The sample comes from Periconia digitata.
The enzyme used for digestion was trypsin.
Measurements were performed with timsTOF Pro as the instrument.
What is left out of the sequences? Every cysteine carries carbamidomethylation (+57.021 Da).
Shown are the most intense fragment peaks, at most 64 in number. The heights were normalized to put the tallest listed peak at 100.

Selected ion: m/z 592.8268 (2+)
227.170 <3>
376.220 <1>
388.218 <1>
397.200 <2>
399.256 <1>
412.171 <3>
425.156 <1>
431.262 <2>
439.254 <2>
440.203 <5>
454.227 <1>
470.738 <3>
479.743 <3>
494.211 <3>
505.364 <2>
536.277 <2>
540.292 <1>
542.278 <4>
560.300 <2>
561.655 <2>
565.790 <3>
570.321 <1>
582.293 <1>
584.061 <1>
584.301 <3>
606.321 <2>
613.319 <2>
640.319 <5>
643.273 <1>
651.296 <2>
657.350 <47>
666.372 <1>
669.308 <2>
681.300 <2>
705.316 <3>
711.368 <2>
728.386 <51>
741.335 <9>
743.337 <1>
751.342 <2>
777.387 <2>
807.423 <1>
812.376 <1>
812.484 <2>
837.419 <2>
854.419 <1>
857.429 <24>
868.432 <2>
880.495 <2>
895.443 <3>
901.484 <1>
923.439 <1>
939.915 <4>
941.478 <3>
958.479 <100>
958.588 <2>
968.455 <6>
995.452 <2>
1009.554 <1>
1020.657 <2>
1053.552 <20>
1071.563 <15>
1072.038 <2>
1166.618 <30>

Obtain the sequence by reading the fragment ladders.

The precursor ion (m/z 592.8268, charge 2+) has a neutral mass of 1183.639 Da.

y ions: C-terminus first, starting mass water plus a proton (19.018):
y 431.262: +412.244 = residues not identified by this step
y 560.300: +129.038 = E
y 657.350: +97.050 = P
y 728.386: +71.036 = A
y 857.429: +129.043 = E
y 958.479: +101.050 = T
y 1071.563: +113.084 = L/I
Remainder from the last y ion to MH+: 113.08 = L/I

b fragments, read from the N-terminus, starting with one proton (1.007):
b2 227.170: +226.163 = tentatively L/I + L/I
b 868.432: +641.262 = residues not identified by this step
Subtracting water and the last b ion from MH+: 298.20 = residues not identified by this step

Given the precursor mass, the b ion at 868.432 and the y ion at 431.262 break bonds that are 114.04 apart: N

From these steps alone: LLTEAPEN{298.20}. L = Leu or Ile.

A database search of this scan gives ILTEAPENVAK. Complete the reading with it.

VAK accounts for the 298.20 gap (calc. 298.200).
Total: 1183.645 Da calculated, 1183.639 Da from the precursor.

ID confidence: 99%
Peak assignments:
ion	m/z
y4	431.26
y5 +E	560.30
y6 +P	657.35
y7 +A	728.39
y8 +E	857.43
y9 +T	958.48
y9++	479.74
y10 +L	1071.56
y10++	536.28
b2 +IL	227.17
b8	868.43
y6-NH3	640.32
y7-NH3	711.37
y9-H2O++	470.74
y10-H2O	1053.55
b4-H2O	439.25